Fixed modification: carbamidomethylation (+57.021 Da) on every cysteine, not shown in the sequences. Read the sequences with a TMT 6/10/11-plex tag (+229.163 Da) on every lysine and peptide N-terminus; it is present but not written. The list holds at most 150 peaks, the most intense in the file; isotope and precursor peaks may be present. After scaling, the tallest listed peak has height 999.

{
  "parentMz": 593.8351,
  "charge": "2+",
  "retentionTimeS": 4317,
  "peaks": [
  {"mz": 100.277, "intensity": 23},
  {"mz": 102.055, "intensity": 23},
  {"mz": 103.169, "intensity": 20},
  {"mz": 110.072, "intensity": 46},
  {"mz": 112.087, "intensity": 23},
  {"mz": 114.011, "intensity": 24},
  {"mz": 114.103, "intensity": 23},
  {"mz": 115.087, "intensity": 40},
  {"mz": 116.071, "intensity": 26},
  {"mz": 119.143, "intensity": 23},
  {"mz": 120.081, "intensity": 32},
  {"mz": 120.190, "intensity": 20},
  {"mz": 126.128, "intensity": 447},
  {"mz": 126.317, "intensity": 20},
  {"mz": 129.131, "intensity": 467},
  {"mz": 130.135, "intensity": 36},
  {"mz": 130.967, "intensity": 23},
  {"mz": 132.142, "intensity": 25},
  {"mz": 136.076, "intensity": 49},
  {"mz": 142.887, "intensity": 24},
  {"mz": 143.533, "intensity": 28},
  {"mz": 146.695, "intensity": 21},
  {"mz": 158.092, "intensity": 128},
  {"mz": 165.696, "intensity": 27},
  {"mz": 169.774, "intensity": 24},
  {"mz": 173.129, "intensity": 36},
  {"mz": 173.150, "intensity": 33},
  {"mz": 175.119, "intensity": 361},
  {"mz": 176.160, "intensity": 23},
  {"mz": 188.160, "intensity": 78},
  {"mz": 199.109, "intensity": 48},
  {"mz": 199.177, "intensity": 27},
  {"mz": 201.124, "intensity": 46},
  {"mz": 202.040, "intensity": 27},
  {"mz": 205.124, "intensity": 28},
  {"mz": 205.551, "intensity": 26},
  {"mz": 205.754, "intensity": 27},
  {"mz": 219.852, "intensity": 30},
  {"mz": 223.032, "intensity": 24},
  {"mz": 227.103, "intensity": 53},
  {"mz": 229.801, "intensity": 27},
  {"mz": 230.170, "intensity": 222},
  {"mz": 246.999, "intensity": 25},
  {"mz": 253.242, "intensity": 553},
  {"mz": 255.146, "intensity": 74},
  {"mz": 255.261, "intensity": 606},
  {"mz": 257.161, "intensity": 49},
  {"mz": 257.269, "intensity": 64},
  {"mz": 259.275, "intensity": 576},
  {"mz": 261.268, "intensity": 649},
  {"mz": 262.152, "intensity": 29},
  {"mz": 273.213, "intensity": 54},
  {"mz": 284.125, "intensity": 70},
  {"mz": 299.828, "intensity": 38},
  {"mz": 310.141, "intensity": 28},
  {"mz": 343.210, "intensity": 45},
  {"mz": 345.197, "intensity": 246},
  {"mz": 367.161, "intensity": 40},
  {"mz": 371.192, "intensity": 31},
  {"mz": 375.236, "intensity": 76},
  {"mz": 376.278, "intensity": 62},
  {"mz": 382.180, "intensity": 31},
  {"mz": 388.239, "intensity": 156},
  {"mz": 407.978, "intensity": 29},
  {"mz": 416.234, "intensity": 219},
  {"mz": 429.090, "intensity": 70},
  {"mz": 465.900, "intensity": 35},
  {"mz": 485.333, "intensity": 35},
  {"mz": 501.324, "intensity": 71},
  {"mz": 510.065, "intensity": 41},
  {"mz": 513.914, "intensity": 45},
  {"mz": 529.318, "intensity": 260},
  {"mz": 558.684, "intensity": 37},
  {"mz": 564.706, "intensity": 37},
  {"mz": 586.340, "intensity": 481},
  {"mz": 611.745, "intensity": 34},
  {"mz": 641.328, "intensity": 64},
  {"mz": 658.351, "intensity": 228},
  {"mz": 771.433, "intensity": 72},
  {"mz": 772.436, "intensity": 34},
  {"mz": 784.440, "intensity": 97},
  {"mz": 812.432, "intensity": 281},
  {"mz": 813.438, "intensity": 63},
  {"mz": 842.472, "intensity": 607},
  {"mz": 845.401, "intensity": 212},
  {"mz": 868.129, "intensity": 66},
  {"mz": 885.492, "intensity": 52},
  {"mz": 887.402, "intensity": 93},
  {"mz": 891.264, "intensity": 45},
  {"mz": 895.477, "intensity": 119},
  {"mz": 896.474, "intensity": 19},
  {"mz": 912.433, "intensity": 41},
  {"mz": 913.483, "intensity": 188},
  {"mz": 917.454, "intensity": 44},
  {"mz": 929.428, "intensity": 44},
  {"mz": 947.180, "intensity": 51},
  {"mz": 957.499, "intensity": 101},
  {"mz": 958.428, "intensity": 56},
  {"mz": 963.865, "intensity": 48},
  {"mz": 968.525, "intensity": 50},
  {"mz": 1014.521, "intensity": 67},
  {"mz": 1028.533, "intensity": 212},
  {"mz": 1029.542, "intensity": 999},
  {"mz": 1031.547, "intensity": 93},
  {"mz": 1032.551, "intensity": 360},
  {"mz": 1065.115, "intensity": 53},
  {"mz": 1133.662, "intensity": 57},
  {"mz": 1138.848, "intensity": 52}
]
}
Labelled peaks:
102.055,immonium E
112.087,immonium R-NH3
126.128,tag reporter
129.131,tag reporter
130.135,tag reporter
158.092,y1-NH3
175.119,y1
230.170,whole tag
257.161,y2-NH3
284.125,int. GPE
345.197,b1
375.236,y3
388.239,a2
416.234,b2
501.324,a3
529.318,b3
586.340,b4
641.328,y6-NH3
658.351,y6
771.433,y7
772.436,y7 isotope
784.440,a6
812.432,b6
813.438,b6 isotope
842.472,y8
885.492,a7
895.477,b7-H2O
896.474,b7-H2O isotope
913.483,b7
Call: DAIGPETVR, probability 0.99
PTMs: only the fixed ones | Cleavages seen: 7 of 8 | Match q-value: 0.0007 | Protein match: Deleted in lung and esophageal cancer protein 1 (MGAL_10B017190, A0A8B6CZ47) | Residues: 47-55 | Protein's organism: Mytilus galloprovincialis | Order not shown by the fragments: P5-E6

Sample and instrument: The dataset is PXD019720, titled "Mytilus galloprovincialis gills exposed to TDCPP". The biological material was derived from Mytilus galloprovincialis. The sample: run type: fraction series; material: gills; mixed conditions: control, solvent control (acetone) and TDCPP 10 µg/L at 7 and 28 days; extract: high pH reversed-phase peptide fraction; fraction: fraction 1. Digestion was done with trypsin. The spectra were recorded on LTQ Orbitrap Elite.